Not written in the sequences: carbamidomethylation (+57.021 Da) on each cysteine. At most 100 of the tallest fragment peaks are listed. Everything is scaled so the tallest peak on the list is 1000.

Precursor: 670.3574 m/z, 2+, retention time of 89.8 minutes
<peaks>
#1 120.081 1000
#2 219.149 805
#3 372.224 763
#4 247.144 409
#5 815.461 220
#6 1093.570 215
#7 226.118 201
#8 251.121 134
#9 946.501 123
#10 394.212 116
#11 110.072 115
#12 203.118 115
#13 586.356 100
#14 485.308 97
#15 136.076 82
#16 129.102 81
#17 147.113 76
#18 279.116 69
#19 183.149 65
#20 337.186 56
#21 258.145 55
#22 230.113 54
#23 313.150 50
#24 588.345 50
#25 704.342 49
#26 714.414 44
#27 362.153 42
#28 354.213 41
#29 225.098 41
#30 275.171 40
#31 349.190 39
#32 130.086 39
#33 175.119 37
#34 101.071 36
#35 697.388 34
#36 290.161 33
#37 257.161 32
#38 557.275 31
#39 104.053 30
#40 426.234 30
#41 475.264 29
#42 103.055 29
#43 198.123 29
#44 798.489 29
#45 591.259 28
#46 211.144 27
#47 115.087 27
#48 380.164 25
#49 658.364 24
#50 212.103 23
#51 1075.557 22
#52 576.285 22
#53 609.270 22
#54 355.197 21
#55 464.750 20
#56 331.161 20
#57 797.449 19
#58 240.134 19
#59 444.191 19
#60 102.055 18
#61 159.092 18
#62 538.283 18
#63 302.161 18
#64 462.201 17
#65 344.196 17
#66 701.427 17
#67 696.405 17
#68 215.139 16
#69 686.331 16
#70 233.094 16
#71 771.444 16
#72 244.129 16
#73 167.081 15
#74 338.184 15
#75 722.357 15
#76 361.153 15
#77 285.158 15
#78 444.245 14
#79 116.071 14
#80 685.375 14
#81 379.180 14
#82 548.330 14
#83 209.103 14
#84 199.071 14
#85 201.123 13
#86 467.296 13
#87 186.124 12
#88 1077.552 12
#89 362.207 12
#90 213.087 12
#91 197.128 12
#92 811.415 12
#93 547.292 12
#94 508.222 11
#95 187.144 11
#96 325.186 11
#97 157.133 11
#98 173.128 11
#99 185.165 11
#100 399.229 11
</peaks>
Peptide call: FVFMTQTLPQK
ID confidence: very high
Modified residues: none | Precursor error: -0.3 ppm | Matched intensity: 80% | Bonds covered: 9 of 10 | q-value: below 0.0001 | Protein match: Carboxylesterase 2b (ces2b, A0A8P4GEB0) | Observed mass: 1338.700 Da
Fragment assignments:
- y1, 147.113
- y2, 275.171
- y3, 372.224
- y4, 485.308
- y5, 586.356
- y6, 714.414
- y7, 815.461
- y8, 946.501
- y9, 1093.570
- y9^2, 547.292
- b2, 247.144
- b3, 394.212
- y1-H2O, 129.102
- y1-NH3, 130.086
- y2-H2O, 257.161
- y2-NH3, 258.145
- y3-H2O, 354.213
- y3-NH3, 355.197
- y4-H2O, 467.296
- y6-H2O, 696.405
- y6-NH3, 697.388
- y7-H2O, 797.449
- y7-H2O^2, 399.229
- y8-H2O^2, 464.750
- y9-H2O, 1075.557
- y9-H2O^2, 538.283
- a2, 219.149
- LP-CO internal, 183.149
- TL-CO internal, 187.144
- TL-H2O internal, 197.128
- PQ-CO internal, 198.123
- LP internal, 211.144
- TQ-H2O internal, 212.103
- TL internal, 215.139
- PQ internal, 226.118
- TQ internal, 230.113
- MT internal, 233.094
- FM-CO internal, 251.121
- FM internal, 279.116
- TQT-H2O internal, 313.150
- TQT internal, 331.161
- MTQ internal, 361.153
- FMT-H2O internal, 362.153
- FMT internal, 380.164
- TQTL internal, 444.245
- MTQT internal, 462.201
- FMTQ internal, 508.222
- Q immonium, 101.071
- M immonium, 104.053
- F immonium, 120.081

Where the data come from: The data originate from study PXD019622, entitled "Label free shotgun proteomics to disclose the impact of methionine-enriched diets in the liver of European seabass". Species: Dicentrarchus labrax. Sample details: material: liver; time: 85 days of feeding. Proteins were digested with trypsin. Recorded on Q Exactive.